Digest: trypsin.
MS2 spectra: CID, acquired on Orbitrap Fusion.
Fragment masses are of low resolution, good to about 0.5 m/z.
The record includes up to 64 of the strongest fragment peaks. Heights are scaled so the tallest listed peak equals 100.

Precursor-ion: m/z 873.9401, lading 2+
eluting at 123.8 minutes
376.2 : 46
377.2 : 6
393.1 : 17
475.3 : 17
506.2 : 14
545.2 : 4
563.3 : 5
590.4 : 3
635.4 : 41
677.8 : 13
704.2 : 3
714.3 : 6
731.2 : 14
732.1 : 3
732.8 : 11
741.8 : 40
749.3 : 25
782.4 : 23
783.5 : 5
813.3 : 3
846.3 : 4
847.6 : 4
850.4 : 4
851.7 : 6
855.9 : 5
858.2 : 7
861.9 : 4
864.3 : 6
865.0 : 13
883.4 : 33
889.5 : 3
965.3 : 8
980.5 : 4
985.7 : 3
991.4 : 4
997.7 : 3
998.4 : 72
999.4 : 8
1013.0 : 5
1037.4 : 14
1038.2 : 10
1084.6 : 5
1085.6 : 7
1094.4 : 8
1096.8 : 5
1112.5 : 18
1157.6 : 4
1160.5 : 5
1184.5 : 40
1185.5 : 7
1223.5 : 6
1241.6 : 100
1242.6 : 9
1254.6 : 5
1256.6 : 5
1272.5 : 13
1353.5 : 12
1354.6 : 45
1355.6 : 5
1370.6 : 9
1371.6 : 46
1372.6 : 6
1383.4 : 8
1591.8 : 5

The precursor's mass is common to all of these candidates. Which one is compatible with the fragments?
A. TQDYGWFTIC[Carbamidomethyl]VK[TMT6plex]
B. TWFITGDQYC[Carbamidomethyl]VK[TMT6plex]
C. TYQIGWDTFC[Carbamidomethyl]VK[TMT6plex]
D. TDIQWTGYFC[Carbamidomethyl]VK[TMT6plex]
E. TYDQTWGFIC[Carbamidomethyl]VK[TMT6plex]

The peptide is TYQIGWDTFC[Carbamidomethyl]VK[TMT6plex] (C).

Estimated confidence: 99%
Assigned peaks: 1241.6 y8 | 998.4 y6 | 1371.6 b11 | 376.2 y1 | 1354.6 y9 | 635.4 y3 | 741.8 y10^2 | 1184.5 y7 | 883.4 y5 | 749.3 b6 | 782.4 y4 | 1112.5 b9 | 475.3 y2 | 393.1 b3 | 506.2 b4 | 731.2 b6-H2O | 865.0 p-H2O^2 | 677.8 y9^2 | 1272.5 b10 | 1353.5 b11-H2O | 732.8 y10-H2O^2 | 1242.6 y8+i | 999.4 y6+i | 1094.4 b9-H2O | 965.3 b8 | 1185.5 y7+i | 377.2 y1+i | 864.3 b7 | 1223.5 y8-H2O | 1372.6 b11+i | 1355.6 y9+i | 1254.6 b10-H2O | 563.3 b5 | 783.5 y4+i | 980.5 y6-H2O | 846.3 b7-H2O | 545.2 b5-H2O | 732.1 b6-H2O+i